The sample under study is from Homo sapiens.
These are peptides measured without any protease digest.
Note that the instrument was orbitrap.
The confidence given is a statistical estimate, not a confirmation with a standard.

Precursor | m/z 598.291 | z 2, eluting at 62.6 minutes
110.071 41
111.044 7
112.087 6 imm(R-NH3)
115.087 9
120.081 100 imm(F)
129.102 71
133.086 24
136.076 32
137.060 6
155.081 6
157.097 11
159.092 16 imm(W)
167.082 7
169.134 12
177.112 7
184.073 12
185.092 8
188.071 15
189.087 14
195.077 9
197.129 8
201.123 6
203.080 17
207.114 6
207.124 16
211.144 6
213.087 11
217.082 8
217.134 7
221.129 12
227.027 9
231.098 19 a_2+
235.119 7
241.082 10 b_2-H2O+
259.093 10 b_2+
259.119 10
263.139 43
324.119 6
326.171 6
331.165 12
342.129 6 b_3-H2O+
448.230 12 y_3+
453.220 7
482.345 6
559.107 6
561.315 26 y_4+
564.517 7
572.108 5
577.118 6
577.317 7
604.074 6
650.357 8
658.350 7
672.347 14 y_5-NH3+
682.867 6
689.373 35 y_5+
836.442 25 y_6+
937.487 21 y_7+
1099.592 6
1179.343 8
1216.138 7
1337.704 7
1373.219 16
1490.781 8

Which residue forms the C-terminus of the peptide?
W = tryptophan.

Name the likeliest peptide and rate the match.
1. EETFQLSRW (very high)

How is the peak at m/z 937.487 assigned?
m/z 937.487, ion y_7+, the last 7 residues (TFQLSRW), charge 1+.

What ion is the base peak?
m/z 120.081 corresponds to imm(F), i.e. the immonium ion of phenylalanine.

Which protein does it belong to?
Syntaxin-binding protein 3 (STXBP3, O00186), residues 466 to 474.